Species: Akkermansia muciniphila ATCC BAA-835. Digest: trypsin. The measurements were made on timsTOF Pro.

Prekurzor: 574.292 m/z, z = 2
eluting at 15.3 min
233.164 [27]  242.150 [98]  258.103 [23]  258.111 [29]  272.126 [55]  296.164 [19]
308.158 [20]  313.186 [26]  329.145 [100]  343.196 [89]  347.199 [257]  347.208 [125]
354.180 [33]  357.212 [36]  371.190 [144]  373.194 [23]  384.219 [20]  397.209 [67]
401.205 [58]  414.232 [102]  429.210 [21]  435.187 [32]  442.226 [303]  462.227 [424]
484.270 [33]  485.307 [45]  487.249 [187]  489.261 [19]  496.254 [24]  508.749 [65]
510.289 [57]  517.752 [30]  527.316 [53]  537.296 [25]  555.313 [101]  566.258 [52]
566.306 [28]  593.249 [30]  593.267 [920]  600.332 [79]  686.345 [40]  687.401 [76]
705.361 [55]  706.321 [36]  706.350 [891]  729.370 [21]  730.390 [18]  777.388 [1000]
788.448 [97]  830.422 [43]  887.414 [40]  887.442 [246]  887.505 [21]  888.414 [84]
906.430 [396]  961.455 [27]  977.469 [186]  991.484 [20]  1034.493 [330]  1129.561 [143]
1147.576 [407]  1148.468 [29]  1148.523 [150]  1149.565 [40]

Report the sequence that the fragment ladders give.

Neutral precursor mass: 1146.569 Da, from m/z 574.292 at charge 2+.

Series: y; read from: C-terminus; start: water plus a proton (19.018):
y? 347.208: +328.190 = a gap (residues unknown)
y? 462.227: +115.019 = D
y? 593.267: +131.040 = M
y? 706.350: +113.083 = L/I
y? 777.388: +71.038 = A
y? 906.430: +129.042 = E
y? 977.469: +71.039 = A
y? 1034.493: +57.024 = G
The gap from the last y ion to the whole peptide (MH+) is 113.08, which corresponds to L/I

b-ion series, N-terminus onward, starting at 1.007 (a proton):
b? 242.150: +241.143 = a gap that fits L/I + Q (order open)
b? 371.190: +129.040 = E
b? 442.226: +71.036 = A
b? 555.313: +113.087 = L/I
b? 686.345: +131.032 = M

That gives LGAEALMD[328.190]; these steps do not settle the rest. Each L may be isoleucine.

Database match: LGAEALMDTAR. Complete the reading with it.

Gap 328.190 -> TAR (328.186)
Whole peptide: calculated 1146.570 Da, measured 1146.569.

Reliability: near certain, 99%
Ions assigned: 347.21 y3; 462.23 y4; 593.27 y5; 706.35 y6; 777.39 y7; 906.43 y8; 977.47 y9; 1034.49 y10; 517.75 y10++; 242.15 b3; 371.19 b4; 442.23 b5; 555.31 b6; 686.35 b7; 888.41 y8-H2O; 508.75 y10-H2O++; 537.30 b6-H2O; 343.20 a4; 414.23 a5; 527.32 a6; 1147.58 prec; 329.15 internal GAEA
Likely interfering peptide: LFGTEIPNEK, 2+, precursor 574.30. Ions: 487.25 y4; 600.33 y5; 729.37 y6; 830.42 y7; 887.44 y8